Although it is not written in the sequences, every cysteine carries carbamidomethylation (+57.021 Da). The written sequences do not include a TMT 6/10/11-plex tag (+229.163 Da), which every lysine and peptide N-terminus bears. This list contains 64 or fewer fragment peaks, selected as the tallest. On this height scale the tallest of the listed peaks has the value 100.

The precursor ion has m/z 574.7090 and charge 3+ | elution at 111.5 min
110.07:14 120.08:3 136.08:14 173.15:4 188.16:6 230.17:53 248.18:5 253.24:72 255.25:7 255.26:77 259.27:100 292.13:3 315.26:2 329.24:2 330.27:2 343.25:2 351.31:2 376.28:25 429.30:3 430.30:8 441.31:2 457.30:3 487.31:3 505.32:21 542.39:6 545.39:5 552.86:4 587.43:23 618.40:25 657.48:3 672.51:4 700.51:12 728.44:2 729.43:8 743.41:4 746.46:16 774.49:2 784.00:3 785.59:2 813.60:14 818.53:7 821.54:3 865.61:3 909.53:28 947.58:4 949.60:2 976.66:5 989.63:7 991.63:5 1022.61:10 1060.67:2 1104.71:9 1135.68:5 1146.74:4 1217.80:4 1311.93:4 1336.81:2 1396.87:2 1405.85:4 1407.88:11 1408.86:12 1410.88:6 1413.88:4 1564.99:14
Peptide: KIIYQLEK (prob. 99%)
Elemental formula: C73[13C]12H143N14[15N]3O19
Theoretical neutral mass: 1721.1060 Da
Precursor error: -0.5 ppm
Cleavages seen: 7 of 7
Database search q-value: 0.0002
Order taken from the database: none
Ions assigned: {"intact tag": 230.17, "y5": 909.53, "y1": 376.28, "y3": 618.40, "b1": 587.43, "y2": 505.32, "y4": 746.46, "imm Y": 136.08, "b3": 813.60, "b2": 700.51, "y6": 1022.61, "b5": 1104.71, "y4-17": 729.43, "b4": 976.66, "y7": 1135.68, "a2": 672.51, "b5(2+)": 552.86, "b6": 1217.80, "y2-18": 487.31, "a3": 785.59, "y4-18": 728.44}

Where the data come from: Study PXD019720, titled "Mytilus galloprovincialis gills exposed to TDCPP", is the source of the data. Sample origin: Mytilus galloprovincialis. Recorded for this sample: run type: fraction series; material: gills; mixed conditions: control, solvent control (acetone) and TDCPP 10 µg/L at 7 and 28 days; extract: high pH reversed-phase peptide fraction; fraction: fraction 7. The digestion used trypsin. Acquisition was done on LTQ Orbitrap Elite.